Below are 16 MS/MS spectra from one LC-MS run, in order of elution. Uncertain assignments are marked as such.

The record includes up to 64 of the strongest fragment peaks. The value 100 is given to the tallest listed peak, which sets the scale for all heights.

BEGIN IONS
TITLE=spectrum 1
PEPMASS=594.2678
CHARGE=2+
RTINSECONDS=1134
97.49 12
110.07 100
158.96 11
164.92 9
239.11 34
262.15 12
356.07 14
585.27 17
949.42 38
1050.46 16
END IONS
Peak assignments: 262.15 = y2, 949.42 = y8, 1050.46 = y9, 239.11 = b2, 585.27 = precursor-18^2, 110.07 = H immonium
Putative peptide: HTEDTVNESR [90%]
Mass error: -0.3 ppm | Order not fixed by the main ion series: E3-E8, S9-R10

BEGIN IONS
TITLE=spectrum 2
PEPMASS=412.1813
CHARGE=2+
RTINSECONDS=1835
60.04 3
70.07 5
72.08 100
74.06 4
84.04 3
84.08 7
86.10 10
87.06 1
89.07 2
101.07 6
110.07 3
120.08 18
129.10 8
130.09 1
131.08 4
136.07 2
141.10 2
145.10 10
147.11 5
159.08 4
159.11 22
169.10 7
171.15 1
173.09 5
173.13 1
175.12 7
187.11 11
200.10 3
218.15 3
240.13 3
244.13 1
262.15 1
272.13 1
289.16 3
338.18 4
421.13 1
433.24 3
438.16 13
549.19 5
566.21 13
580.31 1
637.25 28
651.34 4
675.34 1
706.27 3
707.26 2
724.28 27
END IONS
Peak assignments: 175.12 = y1, 289.16 = y2, 438.16 = y3, 566.21 = y4, 637.25 = y5, 724.28 = y6, 187.11 = b2, 272.13 = y2-17, 421.13 = y3-17, 549.19 = y4-17, 706.27 = y6-18, 707.26 = y6-17, 169.10 = b2-18, 240.13 = b3-18, 159.11 = a2, 131.08 = internal-SA-28, 159.08 = internal-SA, 200.10 = internal-AQ, 60.04 = S immonium, 72.08 = V immonium, 84.04 = Q-17 immonium, 87.06 = N immonium, 101.07 = Q immonium
Putative peptide: VSAQC[Methylthio]NR [99%]
Mass error: +0.5 ppm | Order not fixed by the main ion series: none

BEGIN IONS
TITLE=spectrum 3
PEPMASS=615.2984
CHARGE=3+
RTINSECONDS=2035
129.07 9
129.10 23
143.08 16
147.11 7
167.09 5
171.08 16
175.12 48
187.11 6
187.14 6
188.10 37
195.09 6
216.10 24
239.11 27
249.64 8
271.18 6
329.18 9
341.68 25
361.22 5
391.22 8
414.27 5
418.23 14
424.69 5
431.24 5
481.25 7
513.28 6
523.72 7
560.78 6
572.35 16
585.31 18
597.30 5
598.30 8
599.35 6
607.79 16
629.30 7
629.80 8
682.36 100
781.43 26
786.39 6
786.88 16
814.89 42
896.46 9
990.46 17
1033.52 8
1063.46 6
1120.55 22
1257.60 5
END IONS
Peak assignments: 175.12 = y1, 361.22 = y3, 249.64 = y4^2, 585.31 = y5, 682.36 = y6, 341.68 = y6^2, 781.43 = y7, 391.22 = y7^2, 896.46 = y8, 1033.52 = y9, 1120.55 = y10, 560.78 = y10^2, 1257.60 = y11, 629.30 = y11^2, 786.39 = y14^2, 814.89 = y15^2, 216.10 = b2, 1063.46 = b10, 481.25 = y4-17, 523.72 = b10-17^2, 188.10 = a2, 187.11 = internal-VS, 629.80 = y11^2+i
Putative peptide: NTGSNLHSHDVPSHVSR [99%]
Mass error: +0.7 ppm | Order not fixed by the main ion series: N1-T2, S4-L6, V15-S16

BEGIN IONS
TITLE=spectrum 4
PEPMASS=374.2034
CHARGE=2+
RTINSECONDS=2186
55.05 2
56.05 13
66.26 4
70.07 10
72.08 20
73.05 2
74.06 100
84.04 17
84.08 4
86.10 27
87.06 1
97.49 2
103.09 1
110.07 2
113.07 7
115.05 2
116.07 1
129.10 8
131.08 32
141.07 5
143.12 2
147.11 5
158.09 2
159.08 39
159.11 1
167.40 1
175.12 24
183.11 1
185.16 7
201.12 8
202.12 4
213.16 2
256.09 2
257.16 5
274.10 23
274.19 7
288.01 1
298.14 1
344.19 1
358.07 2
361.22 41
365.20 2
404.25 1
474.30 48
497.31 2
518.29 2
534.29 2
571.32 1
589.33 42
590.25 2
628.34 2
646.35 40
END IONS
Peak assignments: 175.12 = y1, 274.19 = y2, 361.22 = y3, 474.30 = y4, 589.33 = y5, 646.35 = y6, 159.08 = b2, 274.10 = b3, 158.09 = y1-17, 257.16 = y2-17, 344.19 = y3-17, 571.32 = y5-18, 628.34 = y6-18, 141.07 = b2-18, 256.09 = b3-18, 74.06 = a1, 131.08 = a2, 365.20 = precursor-18^2, 183.11 = internal-LS-18, 201.12 = internal-LS, 72.08 = V immonium, 86.10 = L/I immonium
Putative peptide: TGDLSVR [99%]
Mass error: -0.0 ppm | Order not fixed by the main ion series: none

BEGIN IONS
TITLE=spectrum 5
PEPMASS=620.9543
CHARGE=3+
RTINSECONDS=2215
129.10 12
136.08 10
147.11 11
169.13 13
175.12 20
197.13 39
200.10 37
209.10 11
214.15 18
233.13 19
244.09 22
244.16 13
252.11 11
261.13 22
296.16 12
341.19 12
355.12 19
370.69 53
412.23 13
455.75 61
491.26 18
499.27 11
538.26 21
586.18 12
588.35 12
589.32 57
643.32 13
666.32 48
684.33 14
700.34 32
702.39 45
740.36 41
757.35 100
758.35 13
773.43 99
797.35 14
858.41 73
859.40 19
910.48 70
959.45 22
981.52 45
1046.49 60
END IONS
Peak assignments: 147.11 = y1, 341.19 = y3, 412.23 = y4, 499.27 = y5, 700.34 = y7, 757.35 = y8, 858.41 = y9, 959.45 = y10, 1046.49 = y11, 684.33 = b6, 129.10 = y1-18, 296.16 = b3-17, 538.26 = b5-18, 666.32 = b6-18, 797.35 = b7-18, 214.15 = a2
Putative peptide: QLAQDQMSTTGSNSAGHK [99%]
Mass error: -1.1 ppm | Order not fixed by the main ion series: Q1-Q6, S12-N13, G16-H17
Likely also present: M[Oxidation]LAHANAQTIR [z=2] - 175.12 = y1, 261.13 = b2, 588.35 = y5, 702.39 = y6, 773.43 = y7, 910.48 = y8, 981.52 = y9

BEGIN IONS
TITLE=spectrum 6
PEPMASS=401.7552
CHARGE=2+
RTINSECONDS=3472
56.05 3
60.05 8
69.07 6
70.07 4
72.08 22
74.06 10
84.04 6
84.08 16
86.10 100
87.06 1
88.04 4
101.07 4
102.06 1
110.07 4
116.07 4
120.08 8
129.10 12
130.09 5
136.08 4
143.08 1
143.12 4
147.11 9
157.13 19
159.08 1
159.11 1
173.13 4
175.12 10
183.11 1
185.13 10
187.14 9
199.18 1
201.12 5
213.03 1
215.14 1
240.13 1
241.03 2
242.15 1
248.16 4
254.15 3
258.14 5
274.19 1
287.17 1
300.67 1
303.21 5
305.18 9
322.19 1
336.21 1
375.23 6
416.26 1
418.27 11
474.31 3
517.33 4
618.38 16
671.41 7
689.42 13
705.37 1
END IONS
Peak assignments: 147.11 = y1, 248.16 = y2, 305.18 = y3, 418.27 = y4, 517.33 = y5, 618.38 = y6, 689.42 = y7, 185.13 = b2, 129.10 = y1-18, 130.09 = y1-17, 287.17 = y3-18, 201.12 = y4-17^2, 671.41 = y7-18, 336.21 = y7-18^2, 157.13 = a2, 159.08 = internal-GT, 72.08 = V immonium, 74.06 = T immonium, 84.08 = K-17 immonium, 86.10 = L/I immonium
Putative peptide: IATVLGTK [99%]
Mass error: -0.2 ppm | Order not fixed by the main ion series: none

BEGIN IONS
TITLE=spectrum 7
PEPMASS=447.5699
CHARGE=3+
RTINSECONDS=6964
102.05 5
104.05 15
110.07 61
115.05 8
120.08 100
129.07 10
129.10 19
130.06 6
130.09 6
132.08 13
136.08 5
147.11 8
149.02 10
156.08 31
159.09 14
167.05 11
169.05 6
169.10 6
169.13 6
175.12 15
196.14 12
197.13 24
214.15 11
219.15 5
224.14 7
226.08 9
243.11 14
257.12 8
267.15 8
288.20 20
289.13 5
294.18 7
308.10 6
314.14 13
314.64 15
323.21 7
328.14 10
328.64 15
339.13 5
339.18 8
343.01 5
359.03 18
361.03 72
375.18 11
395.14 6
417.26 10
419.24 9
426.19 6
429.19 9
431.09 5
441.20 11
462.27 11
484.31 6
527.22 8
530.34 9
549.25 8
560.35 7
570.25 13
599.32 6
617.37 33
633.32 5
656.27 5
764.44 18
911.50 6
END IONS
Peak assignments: 147.11 = y1, 484.31 = b4, 129.10 = y1-18, 130.09 = y1-17, 102.05 = E immonium, 104.05 = M immonium, 120.08 = F immonium
Putative peptide: KLEIMLGDFM[Oxidation]K [40%] / KLEIM[Oxidation]LGDFMK [20%]

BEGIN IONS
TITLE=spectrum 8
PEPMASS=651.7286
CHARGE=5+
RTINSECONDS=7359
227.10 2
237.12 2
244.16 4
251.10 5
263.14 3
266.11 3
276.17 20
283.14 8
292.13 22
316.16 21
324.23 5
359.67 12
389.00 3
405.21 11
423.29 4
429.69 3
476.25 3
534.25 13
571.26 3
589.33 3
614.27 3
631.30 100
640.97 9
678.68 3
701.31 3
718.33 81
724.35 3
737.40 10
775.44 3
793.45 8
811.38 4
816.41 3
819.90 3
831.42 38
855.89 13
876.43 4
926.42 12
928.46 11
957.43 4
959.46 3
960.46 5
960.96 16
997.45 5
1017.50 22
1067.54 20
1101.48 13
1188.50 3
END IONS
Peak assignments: 276.17 = y2, 405.21 = y3, 534.25 = y4, 631.30 = y5, 316.16 = y5^2, 718.33 = y6, 359.67 = y6^2, 831.42 = y7, 959.46 = y8, 283.14 = b3, 429.69 = b8^2, 957.43 = b9, 855.89 = b16^2, 960.96 = b18^2, 640.97 = b18^3, 1017.50 = b19^2, 678.68 = b19^3, 614.27 = y5-17, 701.31 = y6-17, 266.11 = b3-17, 227.10 = internal-PE, 263.14 = internal-VY, 292.13 = internal-YQ, 324.23 = internal-PIL, 423.29 = internal-PILV
Putative peptide: NPAPM[Oxidation]HGHVILGSDHMPILVYQISPEETR [90%]
Mass error: +1.7 ppm | Order not fixed by the main ion series: N1-A3, P4-H8, I10-M16, P17-I18, V20-Y21, T28-R29

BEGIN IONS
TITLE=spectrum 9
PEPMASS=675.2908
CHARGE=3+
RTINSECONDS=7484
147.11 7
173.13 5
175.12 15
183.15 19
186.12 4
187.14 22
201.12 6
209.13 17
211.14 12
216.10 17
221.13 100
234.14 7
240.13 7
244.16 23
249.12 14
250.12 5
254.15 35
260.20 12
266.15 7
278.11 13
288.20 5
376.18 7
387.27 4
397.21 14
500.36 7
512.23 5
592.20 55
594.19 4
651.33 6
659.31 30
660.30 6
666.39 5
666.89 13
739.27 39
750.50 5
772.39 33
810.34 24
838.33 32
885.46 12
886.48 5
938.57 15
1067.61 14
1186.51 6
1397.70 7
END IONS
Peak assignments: 260.20 = y2, 651.33 = y5, 512.23 = y8^2, 1186.51 = y9, 592.20 = b5, 739.27 = b6, 838.33 = b7, 278.11 = a2, 810.34 = a7
Putative peptide: RC[Methylthio]GNDFVYNEEDFEKL [90%]
Mass error: +2.7 ppm | Order not fixed by the main ion series: R1-D5, N9-E11, D12-E14, K15-L16

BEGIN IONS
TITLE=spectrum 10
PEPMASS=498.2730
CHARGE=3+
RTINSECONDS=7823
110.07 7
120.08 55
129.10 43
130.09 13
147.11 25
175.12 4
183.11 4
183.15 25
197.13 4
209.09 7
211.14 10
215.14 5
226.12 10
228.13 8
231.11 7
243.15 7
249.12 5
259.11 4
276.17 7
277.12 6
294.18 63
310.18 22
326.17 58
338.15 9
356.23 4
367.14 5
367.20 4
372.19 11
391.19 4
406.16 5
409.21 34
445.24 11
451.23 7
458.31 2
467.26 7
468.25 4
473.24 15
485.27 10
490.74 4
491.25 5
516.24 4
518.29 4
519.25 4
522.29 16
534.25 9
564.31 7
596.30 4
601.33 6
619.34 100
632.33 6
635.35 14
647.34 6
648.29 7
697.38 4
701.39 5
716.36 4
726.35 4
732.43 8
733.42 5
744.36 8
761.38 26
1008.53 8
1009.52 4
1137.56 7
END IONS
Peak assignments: 147.11 = y1, 294.18 = y2, 409.21 = y3, 522.29 = y4, 619.34 = y5, 310.18 = y5^2, 732.43 = y6, 1008.53 = y8, 228.13 = b2, 356.23 = b3, 485.27 = b4, 632.33 = b5, 761.38 = b6, 129.10 = y1-18, 130.09 = y1-17, 276.17 = y2-18, 391.19 = y3-18, 601.33 = y5-18, 467.26 = b4-18, 744.36 = b6-17, 372.19 = b6-18^2, 183.15 = internal-LP-28, 211.14 = internal-LP, 243.15 = internal-NK, 249.12 = internal-EF-28, 259.11 = internal-EF-18, 277.12 = internal-EF, 326.17 = internal-PID, 406.16 = internal-EFE, 473.24 = internal-PIDF, 519.25 = internal-NKEF, 534.25 = internal-KEFE, 120.08 = F immonium
Putative peptide: INKEFELPIDFK [99%]
Mass error: -0.1 ppm | Order not fixed by the main ion series: I1-N2

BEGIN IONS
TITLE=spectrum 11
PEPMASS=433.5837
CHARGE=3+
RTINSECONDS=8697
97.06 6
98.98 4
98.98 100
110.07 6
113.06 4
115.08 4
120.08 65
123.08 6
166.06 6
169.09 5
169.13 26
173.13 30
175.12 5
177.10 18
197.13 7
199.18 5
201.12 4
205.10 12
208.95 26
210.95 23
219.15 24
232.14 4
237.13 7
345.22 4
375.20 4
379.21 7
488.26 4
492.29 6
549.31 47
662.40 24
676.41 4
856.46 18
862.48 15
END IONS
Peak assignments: 175.12 = y1, 676.41 = y5, 862.48 = y6, 201.12 = b2, 173.13 = a2, 110.07 = H immonium, 120.08 = F immonium
Putative peptide: SIVHWFQILR [90%]
Mass error: -0.2 ppm | Order not fixed by the main ion series: S1-I2, V3-H4, F6-L9

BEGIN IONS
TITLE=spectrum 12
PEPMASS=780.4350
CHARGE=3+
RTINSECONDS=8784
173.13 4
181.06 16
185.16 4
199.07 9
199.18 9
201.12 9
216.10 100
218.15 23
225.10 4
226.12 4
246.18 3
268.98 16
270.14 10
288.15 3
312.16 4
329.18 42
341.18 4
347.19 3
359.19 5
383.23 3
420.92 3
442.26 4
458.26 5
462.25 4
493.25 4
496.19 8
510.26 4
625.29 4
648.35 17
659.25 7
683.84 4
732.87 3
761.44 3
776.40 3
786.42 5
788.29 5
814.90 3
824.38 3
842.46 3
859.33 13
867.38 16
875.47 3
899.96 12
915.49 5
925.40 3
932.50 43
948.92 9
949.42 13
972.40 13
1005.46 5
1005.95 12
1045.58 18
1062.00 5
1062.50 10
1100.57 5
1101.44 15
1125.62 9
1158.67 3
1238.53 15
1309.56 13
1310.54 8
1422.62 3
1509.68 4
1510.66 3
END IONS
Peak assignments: 246.18 = y2, 462.25 = y4, 648.35 = y6, 761.44 = y7, 875.47 = y8, 932.50 = y9, 1045.58 = y10, 1158.67 = y11, 201.12 = b2, 288.15 = b3, 915.49 = y9-17, 270.14 = b3-18, 383.23 = b4-18, 173.13 = a2, 312.16 = internal-VDP, 359.19 = internal-SSIA, 510.26 = internal-PQGNL
Putative peptide: ISSIAVVDPQGNLIGNISVTDVK [90%]
Mass error: +3.8 ppm | Order not fixed by the main ion series: I1-S2, I4-N12, S18-V19, T20-D21, V22-K23
Likely also present: SQLLYSHSLAHELAEYC[Methylthio]EAK [z=3] - 216.10 = b2, 218.15 = y2, 329.18 = b3, 347.19 = y3, 442.26 = b4, 496.19 = y4, 788.29 = y6, 859.33 = y7, 1100.57 = b10, 1309.56 = y11

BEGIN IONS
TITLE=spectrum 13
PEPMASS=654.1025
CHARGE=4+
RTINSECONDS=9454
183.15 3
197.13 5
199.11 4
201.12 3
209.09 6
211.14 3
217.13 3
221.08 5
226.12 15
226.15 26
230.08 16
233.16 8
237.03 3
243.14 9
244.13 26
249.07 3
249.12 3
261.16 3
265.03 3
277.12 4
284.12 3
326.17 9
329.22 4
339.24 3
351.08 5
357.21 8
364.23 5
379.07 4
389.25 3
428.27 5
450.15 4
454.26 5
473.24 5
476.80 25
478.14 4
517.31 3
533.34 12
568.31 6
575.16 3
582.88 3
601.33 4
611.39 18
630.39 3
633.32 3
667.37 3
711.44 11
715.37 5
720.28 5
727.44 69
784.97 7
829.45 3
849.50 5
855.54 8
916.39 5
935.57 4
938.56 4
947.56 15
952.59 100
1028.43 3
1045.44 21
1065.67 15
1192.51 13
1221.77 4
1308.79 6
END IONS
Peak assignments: 389.25 = y3, 517.31 = y4, 630.39 = y5, 727.44 = y6, 364.23 = y6^2, 855.54 = y7, 428.27 = y7^2, 952.59 = y8, 476.80 = y8^2, 1065.67 = y9, 533.34 = y9^2, 582.88 = y10^2, 1221.77 = y11, 611.39 = y11^2, 1308.79 = y12, 711.44 = y13^2, 784.97 = y14^2, 849.50 = y15^2, 947.56 = y17^2, 230.08 = b3, 379.07 = b4, 478.14 = b5, 720.28 = b7, 916.39 = b9, 1045.44 = b10, 1192.51 = b11, 935.57 = y8-17, 938.56 = y17-18^2, 351.08 = a4, 450.15 = a5, 183.15 = internal-LP-28, 197.13 = internal-PV, 201.12 = internal-LS, 211.14 = internal-LP, 221.08 = internal-C[Methylthio]V-28, 226.12 = internal-SGV-18, 226.15 = internal-KP, 233.16 = internal-FL-28, 237.03 = internal-DC[Methylthio]-28, 243.14 = internal-NK, 244.13 = internal-SGV, 249.07 = internal-C[Methylthio]V, 249.12 = internal-EF-28, 261.16 = internal-FL, 265.03 = internal-DC[Methylthio], 277.12 = internal-EF, 326.17 = internal-PVE, 339.24 = internal-LPK, 357.21 = internal-LSGV, 454.26 = internal-KPVE, 473.24 = internal-PVEF
Putative peptide: GGDC[Methylthio]VNKPVEFLSGVLPKPLQLTR [99%]
Mass error: -0.4 ppm | Order not fixed by the main ion series: G1-D3, N6-K7, P8-V9, L22-R24

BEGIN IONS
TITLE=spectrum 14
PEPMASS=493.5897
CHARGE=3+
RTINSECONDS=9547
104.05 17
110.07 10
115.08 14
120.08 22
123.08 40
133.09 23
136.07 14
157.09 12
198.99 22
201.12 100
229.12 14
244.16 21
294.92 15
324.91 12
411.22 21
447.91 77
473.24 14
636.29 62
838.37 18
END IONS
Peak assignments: 244.16 = y2, 473.24 = y4, 636.29 = y5, 838.37 = y7, 229.12 = b2, 411.22 = b4-18, 201.12 = a2, 104.05 = M immonium, 136.07 = Y immonium
Putative peptide: DILSVLAMYDNPK [90%]
Mass error: -0.9 ppm | Order not fixed by the main ion series: D1-I2, L3-L6, A7-M8, D10-N11, P12-K13

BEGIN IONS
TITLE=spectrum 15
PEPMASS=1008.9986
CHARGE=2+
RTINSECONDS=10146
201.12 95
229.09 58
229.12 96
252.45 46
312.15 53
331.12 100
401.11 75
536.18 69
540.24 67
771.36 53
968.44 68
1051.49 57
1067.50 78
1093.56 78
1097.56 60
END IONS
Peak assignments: 229.09 = b2, 540.24 = b5, 968.44 = b10, 1067.50 = b11, 331.12 = internal-SQD
Putative peptide: NNPDVSGGNIVSQDLLDLF [60%]

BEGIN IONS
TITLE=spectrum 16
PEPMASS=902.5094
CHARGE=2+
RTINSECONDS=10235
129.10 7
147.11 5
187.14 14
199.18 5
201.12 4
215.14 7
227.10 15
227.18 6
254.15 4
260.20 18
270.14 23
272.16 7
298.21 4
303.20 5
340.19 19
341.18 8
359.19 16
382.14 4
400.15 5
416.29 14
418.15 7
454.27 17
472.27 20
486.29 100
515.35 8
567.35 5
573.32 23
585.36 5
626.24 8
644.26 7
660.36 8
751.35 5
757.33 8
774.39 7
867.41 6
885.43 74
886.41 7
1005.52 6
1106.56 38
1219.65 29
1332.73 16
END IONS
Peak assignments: 147.11 = y1, 303.20 = y3, 416.29 = y4, 515.35 = y5, 1005.52 = y9, 1106.56 = y10, 1219.65 = y11, 1332.73 = y12, 201.12 = b2, 472.27 = b5, 585.36 = b6, 129.10 = y1-18, 270.14 = b3-18, 454.27 = b5-18, 567.35 = b6-18, 254.15 = internal-SLA-18, 272.16 = internal-SLA, 298.21 = internal-LAL, 359.19 = internal-SSLA
Putative peptide: ISSLALITNC[Methylthio]VQVLGVK [80%] / ISSALLITNC[Methylthio]VQVLGVK [15%]

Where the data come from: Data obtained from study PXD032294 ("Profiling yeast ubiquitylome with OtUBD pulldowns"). The material is from Saccharomyces cerevisiae. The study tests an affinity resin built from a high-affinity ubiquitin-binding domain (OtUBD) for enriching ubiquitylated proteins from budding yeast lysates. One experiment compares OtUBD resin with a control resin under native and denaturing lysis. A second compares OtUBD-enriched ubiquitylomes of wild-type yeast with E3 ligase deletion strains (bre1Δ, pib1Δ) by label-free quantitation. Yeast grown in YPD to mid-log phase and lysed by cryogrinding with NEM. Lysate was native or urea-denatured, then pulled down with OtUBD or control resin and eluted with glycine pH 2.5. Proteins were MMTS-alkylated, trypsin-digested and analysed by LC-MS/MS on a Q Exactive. Sample conditions: material: whole cell lysate, affinity pulldown eluate; medium: YPD; time: mid-exponential phase. The proteins underwent trypsin digestion. Instrument used: Q Exactive.